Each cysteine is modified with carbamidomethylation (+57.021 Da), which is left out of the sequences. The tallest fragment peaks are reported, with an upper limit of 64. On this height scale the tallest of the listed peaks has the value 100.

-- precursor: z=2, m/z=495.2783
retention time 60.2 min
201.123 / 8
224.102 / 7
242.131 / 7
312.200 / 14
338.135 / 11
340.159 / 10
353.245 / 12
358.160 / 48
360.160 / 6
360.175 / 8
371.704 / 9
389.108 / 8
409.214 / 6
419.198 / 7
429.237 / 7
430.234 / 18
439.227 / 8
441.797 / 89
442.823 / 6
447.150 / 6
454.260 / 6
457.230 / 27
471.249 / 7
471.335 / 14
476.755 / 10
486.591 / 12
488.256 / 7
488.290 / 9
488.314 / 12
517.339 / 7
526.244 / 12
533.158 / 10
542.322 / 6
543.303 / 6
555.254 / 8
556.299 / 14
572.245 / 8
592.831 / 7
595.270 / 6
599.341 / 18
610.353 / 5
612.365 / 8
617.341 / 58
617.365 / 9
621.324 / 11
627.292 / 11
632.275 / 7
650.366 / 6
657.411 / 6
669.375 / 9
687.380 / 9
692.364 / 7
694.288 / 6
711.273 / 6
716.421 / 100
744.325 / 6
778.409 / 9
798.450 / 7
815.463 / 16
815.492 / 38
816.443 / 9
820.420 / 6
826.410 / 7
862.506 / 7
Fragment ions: 488.314 [y4] | 617.341 [y5] | 716.421 [y6] | 815.492 [y7] | 599.341 [y5-H2O] | 798.450 [y7-NH3] | 358.160 [internal VEE] | 457.230 [internal VVEE]
Candidate sequences:
  SSVVEEVLK (almost certain)
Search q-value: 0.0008
Order not fixed by the main ion series: E6-K9

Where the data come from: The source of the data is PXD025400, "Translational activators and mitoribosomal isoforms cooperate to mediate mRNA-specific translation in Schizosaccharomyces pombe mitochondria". Taxon: Schizosaccharomyces pombe 927. Anti-cMyc immunoprecipitation from mitochondria (Mg2+), short SDS-PAGE migration, Coomassie staining, in-gel trypsin digestion; nanoElute C18 Aurora column 100 min gradient, timsTOF Pro PASEF DDA, m/z 100-1700. Proteins were subjected to digestion with trypsin. Measurements were performed with timsTOF Pro as the instrument.